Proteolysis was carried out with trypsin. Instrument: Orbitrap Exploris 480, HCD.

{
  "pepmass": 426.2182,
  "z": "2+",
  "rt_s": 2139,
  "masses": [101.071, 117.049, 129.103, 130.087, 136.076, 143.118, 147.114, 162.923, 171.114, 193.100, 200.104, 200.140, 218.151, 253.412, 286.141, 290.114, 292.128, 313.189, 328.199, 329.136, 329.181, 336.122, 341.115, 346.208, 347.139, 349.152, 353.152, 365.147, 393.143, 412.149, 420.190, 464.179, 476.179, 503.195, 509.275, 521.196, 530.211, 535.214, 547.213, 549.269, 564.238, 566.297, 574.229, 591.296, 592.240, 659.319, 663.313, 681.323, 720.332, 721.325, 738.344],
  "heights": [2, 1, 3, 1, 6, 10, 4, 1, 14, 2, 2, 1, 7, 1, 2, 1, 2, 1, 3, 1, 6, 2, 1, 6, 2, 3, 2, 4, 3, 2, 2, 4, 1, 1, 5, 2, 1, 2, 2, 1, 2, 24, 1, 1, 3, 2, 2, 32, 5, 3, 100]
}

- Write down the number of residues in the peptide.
  Residue count: 8.

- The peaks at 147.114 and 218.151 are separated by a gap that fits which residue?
  Here the gap is 71.037, a match for alanine (A) with its residue mass of 71.037.

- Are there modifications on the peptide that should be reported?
  No, none to report.

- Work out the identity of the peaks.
  y1 +K at 147.114, y2 +A at 218.151, y3 +Q at 346.208, y4 +Y at 509.275, y5 +G at 566.297, y6 +D at 681.323, y7 +G at 738.344, b2 +LG at 171.114, b3 +D at 286.141, y1-H2O at 129.103, y1-NH3 at 130.087, y2-H2O at 200.140, y3-H2O at 328.199, y3-NH3 at 329.181, y5-NH3 at 549.269, y6-H2O at 663.313, y7-H2O at 720.332, y7-NH3 at 721.325, a2 at 143.118, int QA at 200.104, int YQ at 292.128, int DGY at 336.122, int GYQ at 349.152, int GDGY at 393.143, int GYQA at 420.190, int DGYQ at 464.179, Imm-Q at 101.071, Imm-Y at 136.076

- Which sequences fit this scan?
  LGDGYQAK, firm, 99%

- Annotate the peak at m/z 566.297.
  The ion at m/z 566.297 is y5, corresponding to the last 5 residues (GYQAK), charge 1+.

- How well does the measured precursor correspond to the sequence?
  Error +3.9 ppm vs. calculated m/z 426.2165.

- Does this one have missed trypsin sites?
  Missed cleavages: none.

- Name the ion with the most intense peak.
  m/z 738.344 is y7: the last 7 residues (GDGYQAK), charge 1+.